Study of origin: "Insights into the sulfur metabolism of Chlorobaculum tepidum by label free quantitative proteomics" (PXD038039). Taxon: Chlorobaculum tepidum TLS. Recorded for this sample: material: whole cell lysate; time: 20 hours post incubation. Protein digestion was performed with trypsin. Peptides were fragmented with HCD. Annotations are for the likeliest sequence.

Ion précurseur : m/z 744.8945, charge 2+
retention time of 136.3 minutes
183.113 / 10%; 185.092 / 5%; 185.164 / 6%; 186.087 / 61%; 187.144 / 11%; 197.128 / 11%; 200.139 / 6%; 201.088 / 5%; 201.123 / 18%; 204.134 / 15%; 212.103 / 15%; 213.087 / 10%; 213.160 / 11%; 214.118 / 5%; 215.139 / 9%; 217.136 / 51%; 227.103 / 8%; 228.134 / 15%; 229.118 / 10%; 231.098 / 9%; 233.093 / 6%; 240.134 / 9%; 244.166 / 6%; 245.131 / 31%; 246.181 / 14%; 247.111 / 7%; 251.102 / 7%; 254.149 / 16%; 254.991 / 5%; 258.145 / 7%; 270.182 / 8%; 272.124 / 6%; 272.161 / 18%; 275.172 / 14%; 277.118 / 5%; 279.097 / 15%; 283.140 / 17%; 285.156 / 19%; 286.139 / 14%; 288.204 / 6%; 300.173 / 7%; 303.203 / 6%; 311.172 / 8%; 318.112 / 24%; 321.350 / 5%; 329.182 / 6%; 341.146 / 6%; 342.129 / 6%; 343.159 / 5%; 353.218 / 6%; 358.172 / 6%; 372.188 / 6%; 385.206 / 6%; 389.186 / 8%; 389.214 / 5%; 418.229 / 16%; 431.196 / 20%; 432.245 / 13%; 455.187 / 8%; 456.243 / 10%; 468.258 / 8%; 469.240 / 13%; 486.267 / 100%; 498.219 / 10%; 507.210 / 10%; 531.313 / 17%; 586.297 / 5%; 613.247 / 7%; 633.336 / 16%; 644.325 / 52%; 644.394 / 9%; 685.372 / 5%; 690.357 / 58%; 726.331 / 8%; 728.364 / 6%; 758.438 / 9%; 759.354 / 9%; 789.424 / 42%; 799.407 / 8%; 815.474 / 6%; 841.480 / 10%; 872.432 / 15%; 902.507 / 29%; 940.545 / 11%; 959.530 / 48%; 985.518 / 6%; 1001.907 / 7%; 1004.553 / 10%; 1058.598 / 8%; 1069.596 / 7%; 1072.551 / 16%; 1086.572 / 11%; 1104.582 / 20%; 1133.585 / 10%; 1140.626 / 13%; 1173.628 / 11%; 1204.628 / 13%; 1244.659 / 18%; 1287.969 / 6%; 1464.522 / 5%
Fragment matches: {"204.134": "y2", "217.136": "a2", "245.131": "b2", "258.145": "y3-NH3", "270.182": "internal VGL", "272.124": "internal DVG", "275.172": "y3", "283.140": "internal PNA", "286.139": "internal ADV", "318.112": "internal MAD", "343.159": "internal ADVG", "372.188": "y4-NH3", "385.206": "internal DVGL", "389.214": "y4", "431.196": "b4", "469.240": "y5-NH3", "486.267": "y5", "633.336": "y6", "690.357": "y7", "789.424": "y8", "902.507": "y9", "959.530": "y10", "985.518": "b10-H2O", "1058.598": "y11", "1173.628": "y12", "1244.659": "y13"}
Hits:
1) LMADVGLVGFPNAGK [0.99]
Mods: none | Error: -4.2 ppm | Intensity explained: 42% | Protein: GTPase Obg (obg, Q8KAF0) | Residues: 158-172 | Taxon: Chlorobaculum tepidum | Precursor neutral mass: 1487.774 Da
Looks chimeric with: ANVAEVM(+15.99)NIIGDVK (2+), giving b2 186.087, y2 246.181, b3 285.156, y4 418.229, y5 531.313, y6 644.394, y7 758.438, y10 1133.585, y11 1204.628